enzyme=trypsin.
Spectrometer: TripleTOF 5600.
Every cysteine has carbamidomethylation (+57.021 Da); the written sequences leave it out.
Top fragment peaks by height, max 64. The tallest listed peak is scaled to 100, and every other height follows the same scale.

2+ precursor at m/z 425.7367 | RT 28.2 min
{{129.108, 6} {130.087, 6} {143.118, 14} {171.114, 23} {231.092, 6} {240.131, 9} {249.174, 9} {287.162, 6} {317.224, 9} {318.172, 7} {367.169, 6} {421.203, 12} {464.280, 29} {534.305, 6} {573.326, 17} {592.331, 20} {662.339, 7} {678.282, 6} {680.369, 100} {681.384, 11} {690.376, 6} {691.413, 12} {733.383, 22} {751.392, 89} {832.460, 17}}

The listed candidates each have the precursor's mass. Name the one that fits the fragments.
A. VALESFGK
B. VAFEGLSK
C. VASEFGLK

Best fit: C
The b and y ions that match come to 3 for A, 3 for B and 5 for C.

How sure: 0.99
Peak annotations: 130.09: y1-NH3, 143.12: a2, 171.11: b2, 240.13: b3-H2O, 317.22: y3, 464.28: y4, 662.34: y6-H2O, 680.37: y6, 733.38: y7-H2O, 751.39: y7